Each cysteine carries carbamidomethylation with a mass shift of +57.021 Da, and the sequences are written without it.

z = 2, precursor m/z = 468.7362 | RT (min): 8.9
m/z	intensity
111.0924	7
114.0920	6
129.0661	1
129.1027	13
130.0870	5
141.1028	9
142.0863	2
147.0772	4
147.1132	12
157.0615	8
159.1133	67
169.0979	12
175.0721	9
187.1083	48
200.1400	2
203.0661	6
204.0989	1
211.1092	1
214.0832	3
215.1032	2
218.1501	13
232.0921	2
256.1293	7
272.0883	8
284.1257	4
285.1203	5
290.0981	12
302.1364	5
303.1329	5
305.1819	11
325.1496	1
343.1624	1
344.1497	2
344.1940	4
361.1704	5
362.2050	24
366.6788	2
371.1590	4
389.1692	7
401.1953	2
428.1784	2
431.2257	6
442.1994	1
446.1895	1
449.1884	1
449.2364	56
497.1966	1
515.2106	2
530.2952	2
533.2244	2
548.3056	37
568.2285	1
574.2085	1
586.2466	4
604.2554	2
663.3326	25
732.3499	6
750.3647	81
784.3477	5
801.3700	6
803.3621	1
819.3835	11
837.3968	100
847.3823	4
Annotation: y1 +K (147.1132), y2 +A (218.1501), y3 +S (305.1819), y4 +G (362.2050), y5 +S (449.2364), y6 +V (548.3056), y7 +D (663.3326), y8 +S (750.3647), y9 +S (837.3968), b2 +VS (187.1083), b4 +SD (389.1692), y1-H2O (129.1027), y1-NH3 (130.0870), y2-H2O (200.1400), y4-H2O (344.1940), y5-H2O (431.2257), y6-H2O (530.2952), y8-H2O (732.3499), y8-H2O^2 (366.6788), y9-H2O (819.3835), b2-H2O (169.0979), b3-H2O (256.1293), b4-H2O (371.1590), a2 (159.1133), a4 (361.1704), SS-CO internal (147.0772), SS-H2O internal (157.0615), SS internal (175.0721), SD internal (203.0661), SGS-H2O internal (214.0832), DV internal (215.1032), SGS internal (232.0921), SSD-H2O internal (272.0883), SDV-H2O internal (284.1257), SSD internal (290.0981), SDV internal (302.1364), SGSA internal (303.1329)
Possible identities: {"VSSDVSGSAK": 0.99}
Mods: none | Precursor error: +2.0 ppm | Cleavages seen: 9 of 9 | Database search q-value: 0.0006 | Residues the ladder does not order: none

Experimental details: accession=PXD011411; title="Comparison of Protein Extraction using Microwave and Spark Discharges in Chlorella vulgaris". The sample comes from Chlorella vulgaris. The study compares protein extraction from the green alga Chlorella vulgaris by classical microwave treatment and by a self-developed spark discharge (plasma), and looks at protein modifications to judge which method is gentler. Proteins were recovered from the supernatant and the pellet, processed either directly after treatment or after 2 h incubation on ice. Conditions of this sample: material: whole cells; treatment: spark discharge; extract: pellet; time: directly processed. Protease: trypsin. The measurements used Q Exactive as the mass spectrometer and HCD for fragmentation.